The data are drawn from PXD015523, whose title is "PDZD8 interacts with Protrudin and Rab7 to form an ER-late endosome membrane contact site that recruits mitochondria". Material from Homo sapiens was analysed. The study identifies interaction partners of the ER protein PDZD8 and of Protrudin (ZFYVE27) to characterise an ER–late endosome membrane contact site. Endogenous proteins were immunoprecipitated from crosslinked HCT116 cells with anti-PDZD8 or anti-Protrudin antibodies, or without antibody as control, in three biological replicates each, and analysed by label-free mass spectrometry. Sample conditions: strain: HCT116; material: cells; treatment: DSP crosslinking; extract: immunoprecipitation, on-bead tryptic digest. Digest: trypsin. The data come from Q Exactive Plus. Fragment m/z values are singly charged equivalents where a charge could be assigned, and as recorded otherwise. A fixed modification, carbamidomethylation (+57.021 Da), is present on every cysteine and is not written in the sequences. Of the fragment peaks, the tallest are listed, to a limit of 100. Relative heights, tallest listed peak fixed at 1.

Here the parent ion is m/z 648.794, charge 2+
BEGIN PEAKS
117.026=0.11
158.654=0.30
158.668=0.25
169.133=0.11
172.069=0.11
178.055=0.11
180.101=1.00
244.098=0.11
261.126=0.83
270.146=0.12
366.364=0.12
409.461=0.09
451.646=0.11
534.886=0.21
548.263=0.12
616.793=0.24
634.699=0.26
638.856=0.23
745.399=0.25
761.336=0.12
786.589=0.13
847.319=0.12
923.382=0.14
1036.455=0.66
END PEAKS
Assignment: LM[Oxidation]IEMDGTENK (fairly high)
Theoretical neutral mass: 1295.5737 Da
Matched intensity: 34%
Taxon: Homo sapiens
Measured neutral mass: 1295.573 Da
Peak labels: 261.126 -> b2, 1036.455 -> y9, 616.793 -> parent-64^2, 923.382 -> y8, 548.263 -> y5